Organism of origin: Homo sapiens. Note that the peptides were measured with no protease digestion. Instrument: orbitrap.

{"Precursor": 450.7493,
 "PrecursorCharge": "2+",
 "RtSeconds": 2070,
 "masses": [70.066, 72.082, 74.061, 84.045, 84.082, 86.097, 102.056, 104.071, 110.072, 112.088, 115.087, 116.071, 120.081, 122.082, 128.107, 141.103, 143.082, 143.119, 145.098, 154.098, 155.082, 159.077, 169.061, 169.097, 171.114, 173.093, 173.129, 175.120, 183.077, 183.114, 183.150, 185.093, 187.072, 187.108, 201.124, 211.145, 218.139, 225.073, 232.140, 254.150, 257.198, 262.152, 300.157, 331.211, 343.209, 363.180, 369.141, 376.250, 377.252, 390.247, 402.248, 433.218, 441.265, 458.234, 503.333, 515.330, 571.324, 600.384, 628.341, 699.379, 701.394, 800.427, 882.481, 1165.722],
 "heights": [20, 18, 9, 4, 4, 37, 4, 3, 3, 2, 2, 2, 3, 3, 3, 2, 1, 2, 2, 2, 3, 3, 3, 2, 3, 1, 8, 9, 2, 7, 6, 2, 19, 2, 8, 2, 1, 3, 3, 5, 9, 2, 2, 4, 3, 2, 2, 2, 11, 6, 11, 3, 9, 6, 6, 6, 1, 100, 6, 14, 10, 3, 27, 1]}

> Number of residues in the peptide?
9 residues long.

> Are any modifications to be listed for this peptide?
No reportable modification.

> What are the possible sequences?
#1 QAGELAVGR | almost certain

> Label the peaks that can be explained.
immonium V: 72.082
immonium E-H2O: 84.045
immonium L/I: 86.097
immonium E: 102.056
immonium R-NH3: 112.088
y1: 175.120
b2-NH3: 183.077
y2: 232.140
int. GEL: 300.157
y3: 331.211
b4-NH3: 369.141
y4: 402.248
y5: 515.330
y7: 701.394

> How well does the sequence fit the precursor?
theoretical_mz=450.7485; error=+1.7 ppm.

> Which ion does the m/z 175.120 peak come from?
m/z 175.120 is labelled y1, which refers to the last residue (R), charge 1+.